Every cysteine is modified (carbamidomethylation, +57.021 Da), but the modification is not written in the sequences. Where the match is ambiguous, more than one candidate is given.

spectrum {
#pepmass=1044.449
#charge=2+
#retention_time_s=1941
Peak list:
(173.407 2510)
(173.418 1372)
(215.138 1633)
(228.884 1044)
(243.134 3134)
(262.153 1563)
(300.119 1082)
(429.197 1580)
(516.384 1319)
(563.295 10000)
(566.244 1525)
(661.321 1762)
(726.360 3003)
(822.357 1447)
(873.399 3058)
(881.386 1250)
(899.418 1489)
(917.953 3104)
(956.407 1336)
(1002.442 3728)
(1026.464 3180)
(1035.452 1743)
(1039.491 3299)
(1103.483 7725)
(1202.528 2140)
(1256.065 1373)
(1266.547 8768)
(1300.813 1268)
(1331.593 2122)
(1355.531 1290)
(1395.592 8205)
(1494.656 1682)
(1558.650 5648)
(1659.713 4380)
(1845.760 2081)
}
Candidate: IEGETYEYTEM[Oxidation]YPGFSR (prob. 99%)
Elemental formula: C93H130N20O33S
Bonds covered: 11 of 16
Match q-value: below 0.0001
Precursor neutral mass: 2086.883 Da
Termini: one end was not made by the enzyme
Marked peaks: 262.153 y2 +SR, 563.295 y5 +PGF, 726.360 y6 +Y, 873.399 y7 +M[Oxidation], 1002.442 y8 +E, 1103.483 y9 +T, 1266.547 y10 +Y, 1395.592 y11 +E, 1558.650 y12 +Y, 1659.713 y13 +T, 1845.760 y15 +GE, 243.134 b2 +IE, 429.197 b4 +GE, 822.357 b7 +TYE, 1039.491 y9-CH4SO, 1331.593 y11-CH4SO, 1494.656 y12-CH4SO, 215.138 a2, 1035.452 p-H2O++

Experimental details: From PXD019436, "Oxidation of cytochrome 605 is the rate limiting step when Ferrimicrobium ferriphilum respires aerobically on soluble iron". The sample analysed here came from Ferrimicrobium acidiphilum DSM 19497. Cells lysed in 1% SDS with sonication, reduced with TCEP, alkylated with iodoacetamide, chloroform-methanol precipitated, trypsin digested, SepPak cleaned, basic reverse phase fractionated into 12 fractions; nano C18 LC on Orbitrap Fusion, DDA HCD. Conditions of this sample: strain: DSM 19497; material: cells. Cleavage enzyme: trypsin. Fragmentation was carried out by HCD, with Orbitrap Fusion as the instrument.